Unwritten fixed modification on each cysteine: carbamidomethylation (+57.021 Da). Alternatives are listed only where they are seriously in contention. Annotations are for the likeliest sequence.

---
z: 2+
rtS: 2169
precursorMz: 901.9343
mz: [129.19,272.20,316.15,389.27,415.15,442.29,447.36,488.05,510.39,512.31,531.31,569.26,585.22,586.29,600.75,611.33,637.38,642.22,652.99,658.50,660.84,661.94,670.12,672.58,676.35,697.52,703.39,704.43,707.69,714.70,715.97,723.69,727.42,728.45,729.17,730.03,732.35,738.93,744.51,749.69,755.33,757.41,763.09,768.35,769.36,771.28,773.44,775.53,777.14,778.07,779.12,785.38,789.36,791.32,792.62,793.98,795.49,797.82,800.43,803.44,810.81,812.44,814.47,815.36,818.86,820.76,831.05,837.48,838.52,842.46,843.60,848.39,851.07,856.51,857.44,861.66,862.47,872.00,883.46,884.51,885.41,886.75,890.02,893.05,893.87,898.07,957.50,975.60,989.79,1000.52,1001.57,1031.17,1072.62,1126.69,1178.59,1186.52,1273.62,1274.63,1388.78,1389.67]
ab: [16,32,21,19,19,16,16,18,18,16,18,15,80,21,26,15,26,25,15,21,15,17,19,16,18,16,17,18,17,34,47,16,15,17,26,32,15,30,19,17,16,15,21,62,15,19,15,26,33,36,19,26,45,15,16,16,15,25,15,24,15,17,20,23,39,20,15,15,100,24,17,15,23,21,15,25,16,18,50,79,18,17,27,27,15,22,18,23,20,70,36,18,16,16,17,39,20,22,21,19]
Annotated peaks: 272.20 -> y2+ +PR | 488.05 -> y4+ +SE | 585.22 -> y5+ +P | 814.47 -> y7+ +TK | 1000.52 -> y9+ +VS | 1186.52 -> y10+ +W | 1273.62 -> y11+ +S | 637.38 -> y11++ | 1388.78 -> y12+ +D | 744.51 -> y13++ +V | 316.15 -> b3+ +ADE | 415.15 -> b4+ +V | 803.44 -> b7+ +DSW | 785.38 -> b7-H2O+ | 893.05 -> p-H2O++ | 586.29 -> y5+ iso1 | 1001.57 -> y9+ iso1 | 1389.67 -> y12+ iso1
Proposed sequence: ADEVDSWVSTKPSEPR (confidence 0.99)
Molecular formula: C77H119N21O29
Error: +3.2 ppm
Intensity explained: 22%
Bonds covered: 9 of 15
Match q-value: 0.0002
Organism: Arabidopsis thaliana
Observed mass: 1801.854 Da
Stretches of unproven order: A1-E3, V8-S9, T10-K11, S13-E14, P15-R16

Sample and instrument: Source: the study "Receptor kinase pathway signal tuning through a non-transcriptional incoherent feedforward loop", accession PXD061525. Sample source (organism): Arabidopsis thaliana. Digestion enzyme: trypsin. Note that the instrument was Orbitrap Fusion. Fragment masses are of low resolution, good to about 0.5 m/z.